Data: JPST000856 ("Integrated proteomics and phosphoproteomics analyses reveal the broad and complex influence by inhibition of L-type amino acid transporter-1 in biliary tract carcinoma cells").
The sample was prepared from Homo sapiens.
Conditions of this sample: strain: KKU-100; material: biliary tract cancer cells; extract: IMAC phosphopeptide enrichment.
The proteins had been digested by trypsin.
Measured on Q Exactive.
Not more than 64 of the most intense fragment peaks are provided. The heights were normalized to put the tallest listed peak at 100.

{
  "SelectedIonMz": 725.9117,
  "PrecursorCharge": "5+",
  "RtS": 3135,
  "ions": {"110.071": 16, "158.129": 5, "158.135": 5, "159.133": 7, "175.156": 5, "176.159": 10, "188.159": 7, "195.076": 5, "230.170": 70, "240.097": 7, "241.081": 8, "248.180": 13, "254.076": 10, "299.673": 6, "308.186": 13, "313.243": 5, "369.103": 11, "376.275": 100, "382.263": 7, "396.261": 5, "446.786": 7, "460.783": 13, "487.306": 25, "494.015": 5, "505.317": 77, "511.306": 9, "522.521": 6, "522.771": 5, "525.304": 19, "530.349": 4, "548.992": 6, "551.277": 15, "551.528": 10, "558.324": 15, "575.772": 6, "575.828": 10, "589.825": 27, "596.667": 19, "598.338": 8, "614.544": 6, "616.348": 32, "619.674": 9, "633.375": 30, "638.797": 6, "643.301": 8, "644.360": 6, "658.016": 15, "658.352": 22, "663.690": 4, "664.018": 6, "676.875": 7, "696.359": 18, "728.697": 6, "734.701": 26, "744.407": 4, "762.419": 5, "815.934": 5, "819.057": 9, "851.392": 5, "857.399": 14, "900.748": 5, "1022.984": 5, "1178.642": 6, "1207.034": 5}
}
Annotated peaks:
- y1, 376.275
- y2, 505.317
- y3, 633.375
- y4, 762.419
- b3^2, 396.261
- b4^2, 460.783
- b5^2, 525.304
- b6, 1178.642
- b6^2, 589.825
- b7^2, 658.352
- b8^3, 558.324
- b9^3, 596.667
- y2-H2O, 487.306
- y3-NH3, 616.348
- y3-H2O^2, 308.186
- y4-H2O, 744.407
- imm(H), 110.071
- cleaved tag, 230.170
Ranked matches: {"(+229.16)-K(+229.16)GFEEEHK(+229.16)DS(+79.97)DDDS(+79.97)S(+79.97)DDEQEK(+229.16)": 0.85}
Elemental formula: C130[13C]16H228N31[15N]4O65P3 | Monoisotopic mass: 3624.5243 Da | Precursor error: -0.6 ppm | Matched intensity: 58% | Cleavages seen: 11 of 20 | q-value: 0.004 | Protein match: Splicing factor 3B subunit 2 (SF3B2, Q13435) | Neutral mass: 3624.522 Da | Order not fixed by the main ion series: K1-F3, S10-D17